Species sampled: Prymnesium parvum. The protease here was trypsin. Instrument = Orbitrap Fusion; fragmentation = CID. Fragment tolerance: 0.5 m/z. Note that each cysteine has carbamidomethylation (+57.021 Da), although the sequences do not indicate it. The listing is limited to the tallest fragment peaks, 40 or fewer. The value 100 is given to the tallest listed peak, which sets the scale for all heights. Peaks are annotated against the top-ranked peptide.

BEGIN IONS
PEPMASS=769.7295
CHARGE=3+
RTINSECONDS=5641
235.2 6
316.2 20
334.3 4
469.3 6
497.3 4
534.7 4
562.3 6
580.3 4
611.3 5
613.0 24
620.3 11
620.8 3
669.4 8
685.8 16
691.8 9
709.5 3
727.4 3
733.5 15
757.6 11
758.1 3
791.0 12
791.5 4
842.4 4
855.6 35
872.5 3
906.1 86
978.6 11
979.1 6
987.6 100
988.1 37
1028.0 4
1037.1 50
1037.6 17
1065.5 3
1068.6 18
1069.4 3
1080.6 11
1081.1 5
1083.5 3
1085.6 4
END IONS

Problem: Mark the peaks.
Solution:
ion	m/z
y7	757.6
y8	872.5
y10	1068.6
y10^2+	534.7
y11^2+	613.0
y14^2+	733.5
y15^2+	791.0
y16^2+	855.6
y17^2+	906.1
y18^2+	987.6
y19^2+	1037.1
y19^3+	691.8
y20^2+	1080.6
b2	235.2
b3	334.3
b4	497.3
b6	727.4
b7	842.4
b10	1083.5
b11^2+	620.3
y18-H2O^2+	978.6
b3-H2O	316.2
b5-H2O	580.3
b10-H2O	1065.5
b11-H2O^2+	611.3
a4	469.3
y10 isotope	1069.4

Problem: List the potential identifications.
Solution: FSVYTEDGAIRPVDAVLETPK - high

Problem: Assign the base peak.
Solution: Identity of m/z 987.6: y18^2+ - the last 18 residues (YTEDGAIRPVDAVLETPK), charge 2+.